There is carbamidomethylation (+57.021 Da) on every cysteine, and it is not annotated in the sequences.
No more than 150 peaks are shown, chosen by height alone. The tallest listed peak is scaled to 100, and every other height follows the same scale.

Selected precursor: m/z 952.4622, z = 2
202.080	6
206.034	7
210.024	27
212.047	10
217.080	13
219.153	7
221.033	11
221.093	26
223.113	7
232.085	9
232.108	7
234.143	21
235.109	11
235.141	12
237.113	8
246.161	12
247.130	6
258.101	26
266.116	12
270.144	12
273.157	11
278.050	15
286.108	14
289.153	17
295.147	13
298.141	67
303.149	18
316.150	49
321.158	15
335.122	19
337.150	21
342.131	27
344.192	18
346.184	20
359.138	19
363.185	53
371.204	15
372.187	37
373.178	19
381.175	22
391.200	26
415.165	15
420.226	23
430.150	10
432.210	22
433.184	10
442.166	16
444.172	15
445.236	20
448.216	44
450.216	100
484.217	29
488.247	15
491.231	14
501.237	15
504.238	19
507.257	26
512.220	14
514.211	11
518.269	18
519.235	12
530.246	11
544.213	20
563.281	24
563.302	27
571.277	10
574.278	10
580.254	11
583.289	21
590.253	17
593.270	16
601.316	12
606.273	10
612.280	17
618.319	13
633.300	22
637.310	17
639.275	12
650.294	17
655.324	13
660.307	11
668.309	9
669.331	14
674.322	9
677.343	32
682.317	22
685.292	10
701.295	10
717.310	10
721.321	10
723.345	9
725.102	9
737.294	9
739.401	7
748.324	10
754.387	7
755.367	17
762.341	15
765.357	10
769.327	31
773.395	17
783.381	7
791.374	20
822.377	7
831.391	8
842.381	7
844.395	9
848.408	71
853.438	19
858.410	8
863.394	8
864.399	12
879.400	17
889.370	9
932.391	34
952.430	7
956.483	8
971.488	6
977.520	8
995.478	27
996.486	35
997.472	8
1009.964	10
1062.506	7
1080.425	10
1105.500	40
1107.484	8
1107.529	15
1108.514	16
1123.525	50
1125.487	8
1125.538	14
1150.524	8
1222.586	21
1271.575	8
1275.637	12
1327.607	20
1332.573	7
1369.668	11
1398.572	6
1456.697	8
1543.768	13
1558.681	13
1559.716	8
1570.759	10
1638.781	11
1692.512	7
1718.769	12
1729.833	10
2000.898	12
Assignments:
  234.143 y2
  363.185 y3
  450.216 y4
  563.302 y5
  677.343 y6
  791.374 y7
  848.408 y8
  995.478 y9
  1123.525 y10
  1222.586 y11
  1369.668 y12
  1456.697 y13
  1570.759 y15
  391.200 b4
  448.216 b5
  682.317 b7
  432.210 y4-H2O
  433.184 y4-NH3
  660.307 y6-NH3
  831.391 y8-NH3
  858.410 y16-H2O^2+
  373.178 b4-H2O
  202.080 GGS internal
Likeliest peptide: GLYGGSFVQFGNNISESK
Certainty: firm, 99%
Formula: C85H126N22O28; Calculated monoisotopic mass: 1902.9112 Da; Error: -0.7 ppm; Explained intensity: 25%; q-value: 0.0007; Protein's organism: Saccharomyces cerevisiae; Order taken from the database: G1-Y3, S17-K18

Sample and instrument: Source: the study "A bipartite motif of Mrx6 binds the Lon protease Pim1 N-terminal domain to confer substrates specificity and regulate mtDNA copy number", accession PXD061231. The sample was prepared from Saccharomyces cerevisiae. Experimental condition: material: mitochondria. The proteins had been digested by trypsin. The instrument was impact II. Fragment peaks have been charge-reduced to 1+ wherever their charge could be determined.